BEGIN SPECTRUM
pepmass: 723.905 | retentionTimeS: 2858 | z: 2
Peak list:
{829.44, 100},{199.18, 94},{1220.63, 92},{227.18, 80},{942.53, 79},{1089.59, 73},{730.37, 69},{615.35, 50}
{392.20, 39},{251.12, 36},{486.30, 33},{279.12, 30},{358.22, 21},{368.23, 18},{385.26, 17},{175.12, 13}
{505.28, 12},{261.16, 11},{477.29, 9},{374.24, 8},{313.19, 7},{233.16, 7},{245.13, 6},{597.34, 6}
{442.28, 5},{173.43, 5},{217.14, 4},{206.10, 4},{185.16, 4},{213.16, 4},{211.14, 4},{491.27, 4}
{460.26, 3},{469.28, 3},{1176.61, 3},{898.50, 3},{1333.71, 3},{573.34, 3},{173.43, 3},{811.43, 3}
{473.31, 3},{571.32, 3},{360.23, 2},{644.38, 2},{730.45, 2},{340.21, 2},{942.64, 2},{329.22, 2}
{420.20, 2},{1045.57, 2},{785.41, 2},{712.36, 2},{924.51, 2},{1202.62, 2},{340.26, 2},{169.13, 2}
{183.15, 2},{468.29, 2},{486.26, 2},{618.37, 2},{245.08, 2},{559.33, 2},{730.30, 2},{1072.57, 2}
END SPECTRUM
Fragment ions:
| m/z | ion |
|---|---|
| 829.44 | y7 |
| 199.18 | a2 |
| 1220.63 | y10 |
| 227.18 | b2 |
| 942.53 | y8 |
| 1089.59 | y9 |
| 730.37 | y6 |
| 615.35 | y5 |
| 392.20 | IMF internal |
| 251.12 | MF-CO internal |
| 486.30 | y4 |
| 279.12 | MF internal |
| 358.22 | b3 |
| 368.23 | y3-NH3 |
| 385.26 | y3 |
| 175.12 | y1 |
| 505.28 | b4 |
| 261.16 | FL internal |
| 477.29 | a4 |
| 233.16 | FL-CO internal |
| 245.13 | IM internal |
| 597.34 | y5-H2O |
| 217.14 | IM-CO internal |
| 185.16 | LV-CO internal |
| 213.16 | LV internal |
| 211.14 | PL internal |
| 491.27 | MFLV internal |
| 469.28 | y4-NH3 |
| 1333.71 | y11 |
| 811.43 | y7-H2O |
| 360.23 | FLV internal |
| 340.21 | b3-H2O |
| 712.36 | y6-H2O |
| 924.51 | y8-H2O |
| 1202.62 | y10-H2O |
| 183.15 | PL-CO internal |
| 468.29 | y4-H2O |
| 618.37 | b5 |
| 245.08 | DE internal |
| 1072.57 | y9-NH3 |
Top hit: LIMFLVDETPLR
P(correct): 0.98
Formula: C67H111N15O18S; Theoretical neutral mass: 1445.7952 Da; Matched intensity: 93%; Cleavages seen: 10 of 11; Neutral mass: 1445.795 Da; Residues the ladder does not order: P10-L11

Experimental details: The peptides come from proteins digested with trypsin. The mass spectrometer used was Orbitrap Fusion, with HCD as the fragmentation method.